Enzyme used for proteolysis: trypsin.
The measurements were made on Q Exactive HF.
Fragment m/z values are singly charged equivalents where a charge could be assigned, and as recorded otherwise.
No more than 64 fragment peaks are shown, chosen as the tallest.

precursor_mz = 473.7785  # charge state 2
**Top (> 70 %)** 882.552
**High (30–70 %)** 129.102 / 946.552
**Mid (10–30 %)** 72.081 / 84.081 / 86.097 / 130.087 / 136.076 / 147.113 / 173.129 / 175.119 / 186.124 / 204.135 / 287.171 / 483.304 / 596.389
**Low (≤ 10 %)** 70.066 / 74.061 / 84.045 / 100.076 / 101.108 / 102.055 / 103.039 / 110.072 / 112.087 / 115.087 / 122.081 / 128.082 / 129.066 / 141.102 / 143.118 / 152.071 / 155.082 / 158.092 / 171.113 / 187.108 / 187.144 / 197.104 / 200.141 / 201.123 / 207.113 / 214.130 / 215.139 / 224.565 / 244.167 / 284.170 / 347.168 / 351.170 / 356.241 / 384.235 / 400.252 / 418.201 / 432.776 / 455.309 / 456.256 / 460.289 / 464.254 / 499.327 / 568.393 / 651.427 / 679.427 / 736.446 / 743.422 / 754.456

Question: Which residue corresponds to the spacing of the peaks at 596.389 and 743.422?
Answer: Gap of 147.033 observed, consistent with residue mass 147.035 for methionine (M) with oxidation.

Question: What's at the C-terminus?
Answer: Lysine [K].

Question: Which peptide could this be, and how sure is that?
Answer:
1) GRAVVLM[Oxidation]GK, probability 0.99

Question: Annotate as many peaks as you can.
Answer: imm(V) (72.08) | imm(K-NH3) (84.08) | imm(L/I) (86.10) | imm(K) (101.11) | imm(R-NH3) (112.09) | y1-H2O (129.10) | y1-NH3 (130.09) | y1 (147.11) | y2-H2O (186.12) | y2-NH3 (187.11) | b2-NH3 (197.10) | y2 (204.14) | b2 (214.13) | y3-CH4SO (287.17) | y3 (351.17) | a4 (356.24) | b4 (384.24) | a5 (455.31) | y4 (464.25) | b5 (483.30) | y5-CH4SO (499.33) | a6 (568.39) | b6 (596.39) | b7-CH4SO (679.43) | b8-CH4SO (736.45) | b7 (743.42) | parent (946.55)

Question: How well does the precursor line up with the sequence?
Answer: That is an error of -0.6 ppm, since the calculated m/z is 473.7788.

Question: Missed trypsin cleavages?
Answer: 1 found, after R2.

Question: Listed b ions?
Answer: b2, b4, b5, b6 and b7.

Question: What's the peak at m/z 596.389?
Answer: The ion b6 gives the peak at m/z 596.389; it corresponds to the first 6 residues (GRAVVL), charge 1+.